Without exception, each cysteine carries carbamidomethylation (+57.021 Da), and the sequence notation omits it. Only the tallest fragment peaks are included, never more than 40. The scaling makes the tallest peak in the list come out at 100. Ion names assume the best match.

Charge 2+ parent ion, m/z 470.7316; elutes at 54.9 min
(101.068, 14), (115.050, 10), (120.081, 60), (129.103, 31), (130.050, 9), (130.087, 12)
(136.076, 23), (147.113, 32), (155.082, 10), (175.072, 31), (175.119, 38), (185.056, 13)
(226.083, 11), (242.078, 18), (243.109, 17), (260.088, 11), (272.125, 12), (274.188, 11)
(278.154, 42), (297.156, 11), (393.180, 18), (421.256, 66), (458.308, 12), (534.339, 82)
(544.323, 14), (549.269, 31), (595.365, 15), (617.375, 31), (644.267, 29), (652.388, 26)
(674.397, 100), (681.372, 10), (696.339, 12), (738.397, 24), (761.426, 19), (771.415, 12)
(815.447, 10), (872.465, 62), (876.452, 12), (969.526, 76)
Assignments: imm F 120.081, a2+ 175.072, y1+ 175.119, b2-H2O+ 185.056, b3-H2O+ 242.078, b3+ 260.088, y2+ 274.188, y3+ 421.256, y4+ 534.339, y5-CH4SO+ 617.375, y6-CH4SO+ 674.397, y5+ 681.372, y6+ 738.397, y7-CH4SO+ 761.426
Candidate sequences:
1. DSGM[Oxidation]IFVR (high, 99%)
Molecular formula: C40H65N11O13S
Calculated monoisotopic mass: 939.4484 Da
Explained intensity: 48%
Backbone bonds with an ion: 6 of 7
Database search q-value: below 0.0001
Measured neutral mass: 939.449 Da
Order taken from the database: D1-S2
Apparently also in the isolation window: GGQVVPGYGHAVLR, 3+, precursor 470.59. Ions: b2+ 115.050, b3+ 243.109, y4+ 458.308, y5+ 595.365, y6+ 652.388, y9+ 969.526

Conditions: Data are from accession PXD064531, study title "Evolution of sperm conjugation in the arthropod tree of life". Enzyme: trypsin. Data were collected on Orbitrap Fusion Lumos.